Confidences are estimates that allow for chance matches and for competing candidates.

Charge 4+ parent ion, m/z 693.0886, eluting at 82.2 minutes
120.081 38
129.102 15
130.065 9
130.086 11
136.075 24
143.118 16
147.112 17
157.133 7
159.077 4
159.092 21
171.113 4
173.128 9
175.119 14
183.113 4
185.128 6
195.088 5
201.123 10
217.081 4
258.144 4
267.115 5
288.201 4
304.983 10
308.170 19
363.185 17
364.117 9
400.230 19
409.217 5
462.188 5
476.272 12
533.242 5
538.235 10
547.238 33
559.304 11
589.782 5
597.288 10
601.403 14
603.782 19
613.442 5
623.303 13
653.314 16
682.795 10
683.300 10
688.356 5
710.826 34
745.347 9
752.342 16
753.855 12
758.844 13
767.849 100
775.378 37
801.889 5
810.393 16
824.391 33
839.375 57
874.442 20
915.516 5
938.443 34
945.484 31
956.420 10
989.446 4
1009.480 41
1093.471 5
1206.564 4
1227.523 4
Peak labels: 147.112 = y1, 363.185 = y3, 476.272 = y4, 623.303 = y5, 752.342 = y6, 839.375 = y7, 938.443 = y8, 1009.480 = y9, 171.113 = b2, 308.170 = b3, 409.217 = b4, 597.288 = b6, 956.420 = b9, 1093.471 = b10, 547.238 = b10(2+), 1206.564 = b11, 603.782 = b11(2+), 653.314 = b12(2+), 710.826 = b13(2+), 767.849 = b14(2+), 824.391 = b15(2+), 129.102 = y1-H2O, 130.086 = y1-NH3, 258.144 = y2-H2O, 559.304 = y5-CH4SO, 775.378 = y7-CH4SO, 945.484 = y9-CH4SO, 538.235 = b10-H2O(2+), 758.844 = b14-H2O(2+), 143.118 = a2, 157.133 = internal LA-CO, 159.077 = internal TG, 173.128 = internal LS-CO, 183.113 = internal LS-H2O, 185.128 = internal LA, 195.088 = internal GH, 201.123 = internal LS, 217.081 = internal SE, 364.117 = internal SEM(+15.99)
Interpretation: IGHTGMETEHIVDNILAVSEM(+15.99)LSEK [0.99]
Modified residues: oxidation on M21 | Intensity explained: 72% | Source protein: Ribosomal L1 domain-containing protein 1 (Rsl1d1, Q8BVY0) | Protein positions: 215-239 | Species: Mus musculus | Precursor neutral mass: 2768.325 Da

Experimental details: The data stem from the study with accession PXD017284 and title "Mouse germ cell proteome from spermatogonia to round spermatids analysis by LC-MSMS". Source species: Mus musculus. Recorded for this sample: material: male germ cells; fraction: fraction 3. The peptides come from proteins digested with trypsin. Measured on Q Exactive HF (HCD).